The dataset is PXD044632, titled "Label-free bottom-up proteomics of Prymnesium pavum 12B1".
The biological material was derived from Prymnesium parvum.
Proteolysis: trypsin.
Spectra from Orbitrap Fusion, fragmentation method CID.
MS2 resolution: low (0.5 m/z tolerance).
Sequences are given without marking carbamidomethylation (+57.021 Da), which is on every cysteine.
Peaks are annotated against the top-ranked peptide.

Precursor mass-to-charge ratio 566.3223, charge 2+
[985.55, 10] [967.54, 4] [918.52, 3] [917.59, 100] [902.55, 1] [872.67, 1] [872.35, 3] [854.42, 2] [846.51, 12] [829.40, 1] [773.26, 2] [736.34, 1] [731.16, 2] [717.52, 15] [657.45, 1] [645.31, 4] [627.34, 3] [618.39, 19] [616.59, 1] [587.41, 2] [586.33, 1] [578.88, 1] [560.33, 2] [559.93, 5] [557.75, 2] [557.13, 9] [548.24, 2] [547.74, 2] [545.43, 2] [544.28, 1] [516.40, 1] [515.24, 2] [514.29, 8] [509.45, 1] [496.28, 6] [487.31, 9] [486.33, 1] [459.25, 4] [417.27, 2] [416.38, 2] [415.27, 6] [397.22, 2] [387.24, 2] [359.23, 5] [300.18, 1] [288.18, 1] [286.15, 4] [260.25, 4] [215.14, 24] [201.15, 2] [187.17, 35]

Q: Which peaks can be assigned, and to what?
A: [(260.25, "y2"), (359.23, "y3"), (487.31, "y4"), (618.39, "y5"), (717.52, "y6"), (846.51, "y7"), (917.59, "y8"), (459.25, "y8^2"), (215.14, "b2"), (286.15, "b3"), (415.27, "b4"), (514.29, "b5"), (645.31, "b6"), (773.26, "b7"), (872.35, "b8"), (985.55, "b9"), (496.28, "b5-H2O"), (627.34, "b6-H2O"), (967.54, "b9-H2O"), (187.17, "a2"), (387.24, "a4"), (557.13, "prec-H2O^2"), (416.38, "b4 M+1"), (515.24, "b5 M+1"), (918.52, "y8 M+1")]

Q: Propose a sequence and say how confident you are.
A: {"TIAEVMQVLK": "99%"}

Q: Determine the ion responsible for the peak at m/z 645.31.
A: The annotation at m/z 645.31 is b6, which stands for the first 6 residues (TIAEVM), charge 1+.

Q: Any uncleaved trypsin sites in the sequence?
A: No missed sites.

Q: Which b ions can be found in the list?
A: b2, b3, b4, b5, b6, b7, b8 and b9.